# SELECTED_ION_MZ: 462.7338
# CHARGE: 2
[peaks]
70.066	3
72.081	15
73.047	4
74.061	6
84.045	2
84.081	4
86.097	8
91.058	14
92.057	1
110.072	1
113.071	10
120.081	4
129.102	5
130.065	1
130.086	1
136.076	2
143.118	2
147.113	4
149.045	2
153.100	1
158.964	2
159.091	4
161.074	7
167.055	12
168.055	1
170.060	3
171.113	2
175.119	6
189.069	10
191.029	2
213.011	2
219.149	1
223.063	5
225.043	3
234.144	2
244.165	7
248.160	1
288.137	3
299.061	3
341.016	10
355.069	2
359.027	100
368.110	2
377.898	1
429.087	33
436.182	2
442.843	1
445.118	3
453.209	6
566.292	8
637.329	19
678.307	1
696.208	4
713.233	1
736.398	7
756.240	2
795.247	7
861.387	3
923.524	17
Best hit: GMVAIYDR
How sure: 98%
Competing matches: none close
PTMs: none
Monoisotopic mass: 923.4535 Da
Matched intensity: 24%
Backbone bonds with an ion: 5 of 7
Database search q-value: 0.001
Neutral mass: 923.453 Da
Specificity: one end was not made by the enzyme
Residues the ladder does not order: G1-M2, Y6-D7
Fragment ions:
72.081,V immonium
86.097,L/I immonium
136.076,Y immonium
161.074,a2+
175.119,y1+
189.069,b2+
288.137,b3+
436.182,y3-NH3+
453.209,y3+
566.292,y4+
637.329,y5+
736.398,y6+

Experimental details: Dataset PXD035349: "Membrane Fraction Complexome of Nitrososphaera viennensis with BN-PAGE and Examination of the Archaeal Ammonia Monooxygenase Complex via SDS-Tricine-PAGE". Taxon: Nitrososphaera viennensis EN76. Recorded for this sample: strain: EN76; material: membrane fraction; medium: freshwater medium with ammonium chloride and pyruvate; setting: continuous bioreactor culture; extract: n-dodecyl-beta-D-maltoside solubilised membrane proteins, gel bands. Digestion enzyme: trypsin. Instrument: Q Exactive HF. Multiply charged fragments may be listed at their singly charged m/z, since the data were charge-deconvoluted.